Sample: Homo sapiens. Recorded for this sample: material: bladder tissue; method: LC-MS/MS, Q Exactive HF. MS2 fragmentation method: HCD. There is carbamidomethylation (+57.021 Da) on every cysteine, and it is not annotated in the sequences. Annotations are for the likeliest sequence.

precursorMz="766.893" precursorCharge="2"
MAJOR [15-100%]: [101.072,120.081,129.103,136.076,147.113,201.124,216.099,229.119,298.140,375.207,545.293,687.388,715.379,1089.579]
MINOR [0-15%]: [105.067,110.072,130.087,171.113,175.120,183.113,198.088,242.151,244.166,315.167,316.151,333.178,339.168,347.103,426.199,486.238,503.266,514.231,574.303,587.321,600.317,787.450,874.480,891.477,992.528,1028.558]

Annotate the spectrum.
147.113 y1 +K | 375.207 y3 +PM | 503.266 y4 +Q | 574.303 y5 +A | 687.388 y6 +L | 891.477 y8 +GF | 992.528 y9 +T | 1089.579 y10 +P | 545.293 y10++ | 229.119 b2 +DL | 316.151 b3 +S | 129.103 y1-H2O | 130.087 y1-NH3 | 486.238 y4-NH3 | 600.317 y11-H2O++ | 298.140 b3-H2O | 426.199 b4-H2O | 201.124 a2 | 198.088 SQ-H2O internal | 216.099 SQ internal | 587.321 PTGFLA internal | 101.072 imm. Q | 120.081 imm. F

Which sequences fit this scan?
DLSQPTGFLAQPMK (confidence 0.99)

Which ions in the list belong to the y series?
y1, y3, y4, y5, y6, y8, y9 and y10.